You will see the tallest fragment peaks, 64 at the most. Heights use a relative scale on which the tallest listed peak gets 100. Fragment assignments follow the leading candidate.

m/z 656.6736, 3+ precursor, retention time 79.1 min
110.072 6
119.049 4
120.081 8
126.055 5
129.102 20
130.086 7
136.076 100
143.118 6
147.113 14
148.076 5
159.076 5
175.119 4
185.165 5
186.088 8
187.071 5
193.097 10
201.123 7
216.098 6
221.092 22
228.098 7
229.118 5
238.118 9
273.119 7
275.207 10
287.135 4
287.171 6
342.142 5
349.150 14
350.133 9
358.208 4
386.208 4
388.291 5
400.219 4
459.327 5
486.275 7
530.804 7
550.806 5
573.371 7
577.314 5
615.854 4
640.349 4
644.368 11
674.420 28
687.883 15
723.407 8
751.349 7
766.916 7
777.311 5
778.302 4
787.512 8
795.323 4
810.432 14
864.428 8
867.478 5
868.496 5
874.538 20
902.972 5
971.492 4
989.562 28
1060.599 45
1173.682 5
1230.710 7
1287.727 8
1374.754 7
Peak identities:
129.102 y1-H2O
130.086 y1-NH3
136.076 imm. Y
147.113 y1
159.076 internal SA
186.088 internal GQ
187.071 internal AD
193.097 a2
201.123 internal SI
216.098 internal QS
221.092 b2
273.119 internal GQS
275.207 y2
287.135 internal TNA
349.150 b3
388.291 y3
400.219 internal ITNA
459.327 y4
486.275 y9-H2O^2+
530.804 y10^2+
573.371 y5
615.854 y12^2+
644.368 y13^2+
674.420 y6
687.883 y14^2+
723.407 y15^2+
766.916 y16^2+
777.311 b9-H2O
778.302 b9-NH3
795.323 b9
810.432 y17^2+
874.538 y8
902.972 y19^2+
989.562 y9
1060.599 y10
1173.682 y11
1230.710 y12
1287.727 y13
1374.754 y14
Best hit: YGQSSASGGIADSITNALKK - firm
PTMs: none
Explained intensity: 78%
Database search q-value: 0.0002
From protein: Uncharacterized protein (GEV33_007796, A0A8J6HHZ0)
Position in protein: 212-231
Taxon: Tenebrio molitor
Order not fixed by the main ion series: S13-I14

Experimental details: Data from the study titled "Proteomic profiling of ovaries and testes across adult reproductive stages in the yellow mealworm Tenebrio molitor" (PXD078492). This one is from Tenebrio molitor. Sample details: material: ovary; time: 1 days post-eclosion. The sample was digested using trypsin. MS2 spectra: HCD, acquired on Q Exactive HF.